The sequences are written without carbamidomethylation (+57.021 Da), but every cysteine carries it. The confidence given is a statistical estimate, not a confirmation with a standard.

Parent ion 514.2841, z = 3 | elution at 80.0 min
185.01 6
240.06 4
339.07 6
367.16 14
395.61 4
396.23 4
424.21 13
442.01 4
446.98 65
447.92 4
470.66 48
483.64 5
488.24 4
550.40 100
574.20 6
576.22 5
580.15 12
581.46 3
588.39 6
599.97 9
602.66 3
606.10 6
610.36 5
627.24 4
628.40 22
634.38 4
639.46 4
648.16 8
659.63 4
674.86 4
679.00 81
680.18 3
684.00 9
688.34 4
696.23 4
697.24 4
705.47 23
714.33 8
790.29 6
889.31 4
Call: LATGVPIVYHLDKD, confident
Elemental formula: C71H113N17O21
Precursor mass error: +0.5 ppm
Bond coverage: 8 of 13
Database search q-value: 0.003
Observed mass: 1539.830 Da
Termini: one end was not made by the enzyme
Peaks accounted for:
  627.24 y5
  790.29 y6
  889.31 y7
  550.40 y9 2+
  599.97 y10 2+
  628.40 y11 2+
  679.00 y12 2+
  714.33 y13 2+
  185.01 b2
  610.36 y5-NH3
  705.47 y13-H2O 2+
  424.21 b5-H2O
  634.38 b7-H2O
  367.16 b8-H2O 2+ or y9 3+

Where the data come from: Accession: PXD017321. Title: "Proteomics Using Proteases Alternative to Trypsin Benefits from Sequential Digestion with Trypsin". Organism: Schizosaccharomyces pombe OY26. Recorded for this sample: strain: oy26; material: whole cell lysate; extract: in-gel digest with GluC. The enzyme used for digestion was Glu-C. Setup: LTQ Orbitrap Elite, CID. Fragment tolerance: 0.5 m/z.